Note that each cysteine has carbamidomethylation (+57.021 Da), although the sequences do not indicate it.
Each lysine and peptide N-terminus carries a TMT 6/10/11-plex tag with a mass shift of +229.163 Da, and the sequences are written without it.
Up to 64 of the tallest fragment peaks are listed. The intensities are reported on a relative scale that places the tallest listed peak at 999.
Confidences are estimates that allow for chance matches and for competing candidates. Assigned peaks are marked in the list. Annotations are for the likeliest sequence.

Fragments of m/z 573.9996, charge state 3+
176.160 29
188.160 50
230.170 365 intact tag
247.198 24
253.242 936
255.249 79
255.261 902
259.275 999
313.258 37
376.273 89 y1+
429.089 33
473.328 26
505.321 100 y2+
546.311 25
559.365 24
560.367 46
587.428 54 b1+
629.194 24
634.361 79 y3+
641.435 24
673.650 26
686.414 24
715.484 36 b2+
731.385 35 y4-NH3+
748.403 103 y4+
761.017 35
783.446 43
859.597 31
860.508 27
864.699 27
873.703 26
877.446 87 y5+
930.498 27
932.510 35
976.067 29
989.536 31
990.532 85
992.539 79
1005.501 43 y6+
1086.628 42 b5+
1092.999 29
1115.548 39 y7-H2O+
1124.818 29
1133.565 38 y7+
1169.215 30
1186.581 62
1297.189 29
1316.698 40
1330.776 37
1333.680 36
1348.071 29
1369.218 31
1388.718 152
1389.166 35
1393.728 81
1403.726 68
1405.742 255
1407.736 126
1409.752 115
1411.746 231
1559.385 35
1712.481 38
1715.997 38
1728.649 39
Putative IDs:
1) KQQENEEK	very likely
Modifications: only the fixed ones | Intensity explained: 17% | Cleavages seen: 7 of 7 | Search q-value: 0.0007 | Protein match: Cancer susceptibility candidate protein 1 (MGAL_10B002333, A0A8B6E1P8)

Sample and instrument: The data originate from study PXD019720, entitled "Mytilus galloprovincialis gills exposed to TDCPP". Species: Mytilus galloprovincialis. Enzyme used for proteolysis: trypsin. Spectrometer: LTQ Orbitrap Elite.